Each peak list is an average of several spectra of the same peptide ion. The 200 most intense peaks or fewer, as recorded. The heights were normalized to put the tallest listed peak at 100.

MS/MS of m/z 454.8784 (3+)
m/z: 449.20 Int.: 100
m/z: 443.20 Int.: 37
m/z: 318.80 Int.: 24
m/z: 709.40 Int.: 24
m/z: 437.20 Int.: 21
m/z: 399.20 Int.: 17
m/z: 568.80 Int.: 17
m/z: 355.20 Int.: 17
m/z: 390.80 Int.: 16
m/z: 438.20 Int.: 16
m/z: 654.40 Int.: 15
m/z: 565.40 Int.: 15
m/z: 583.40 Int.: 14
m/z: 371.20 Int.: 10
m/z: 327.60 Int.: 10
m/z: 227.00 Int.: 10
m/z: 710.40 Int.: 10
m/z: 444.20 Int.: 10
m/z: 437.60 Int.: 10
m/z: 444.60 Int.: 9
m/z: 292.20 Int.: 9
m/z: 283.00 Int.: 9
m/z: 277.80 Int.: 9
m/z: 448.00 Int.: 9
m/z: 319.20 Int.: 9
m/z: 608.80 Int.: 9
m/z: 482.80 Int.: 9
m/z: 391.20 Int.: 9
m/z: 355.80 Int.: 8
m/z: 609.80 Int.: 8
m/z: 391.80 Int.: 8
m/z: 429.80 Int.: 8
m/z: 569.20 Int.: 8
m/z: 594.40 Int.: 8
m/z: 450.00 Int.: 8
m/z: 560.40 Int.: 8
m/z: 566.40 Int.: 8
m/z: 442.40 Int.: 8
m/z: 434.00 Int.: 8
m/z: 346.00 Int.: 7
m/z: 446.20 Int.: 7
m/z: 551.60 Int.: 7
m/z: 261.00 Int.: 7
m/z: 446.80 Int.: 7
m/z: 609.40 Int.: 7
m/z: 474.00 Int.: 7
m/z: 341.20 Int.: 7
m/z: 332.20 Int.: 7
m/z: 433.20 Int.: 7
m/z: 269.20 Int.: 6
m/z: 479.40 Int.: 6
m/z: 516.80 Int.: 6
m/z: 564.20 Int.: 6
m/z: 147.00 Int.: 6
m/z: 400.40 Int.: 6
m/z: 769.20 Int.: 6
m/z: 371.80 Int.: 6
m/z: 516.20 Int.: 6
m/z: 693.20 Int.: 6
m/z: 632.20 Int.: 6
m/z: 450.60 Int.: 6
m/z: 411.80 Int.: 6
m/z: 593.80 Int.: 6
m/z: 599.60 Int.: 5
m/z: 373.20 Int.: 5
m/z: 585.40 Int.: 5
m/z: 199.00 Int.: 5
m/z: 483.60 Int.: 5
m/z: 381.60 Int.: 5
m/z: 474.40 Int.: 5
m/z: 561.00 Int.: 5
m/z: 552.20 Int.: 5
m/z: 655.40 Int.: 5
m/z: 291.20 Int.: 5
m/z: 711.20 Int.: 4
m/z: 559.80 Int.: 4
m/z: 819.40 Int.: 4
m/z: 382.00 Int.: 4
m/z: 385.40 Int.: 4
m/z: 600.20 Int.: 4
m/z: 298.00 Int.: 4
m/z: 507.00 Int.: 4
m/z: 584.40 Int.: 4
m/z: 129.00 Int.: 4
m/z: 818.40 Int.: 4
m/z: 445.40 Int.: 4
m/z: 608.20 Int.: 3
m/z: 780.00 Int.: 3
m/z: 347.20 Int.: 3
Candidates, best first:
1. ILGDPSADDM[Oxidation]ANK (confidence 0.99)
Molecular formula: C55H91N15O23S | Cleavages seen: 8 of 12 | Residues whose order the peaks leave open: G3-D4, P5-S6, A11-N12
Explained peaks: 292.20 b6 2+, 318.80 b7-H2O 2+, 327.60 b7 2+, 332.20 y3, 355.20 y6 2+, 390.80 y7 2+, 399.20 b4, 400.40 b4 isotope, 443.20 b9 2+, 449.20 precursor-H2O 3+, 482.80 y9 2+, 568.80 y11 2+, 583.40 b6, 584.40 b6 isotope, 594.40 y5, 608.80 b12 2+, 654.40 b7, 655.40 b7 isotope, 709.40 y6, 710.40 y6 isotope

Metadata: Source species: Danio rerio. The fragments were produced by CID. Fragment masses are of low resolution, good to about 0.5 m/z.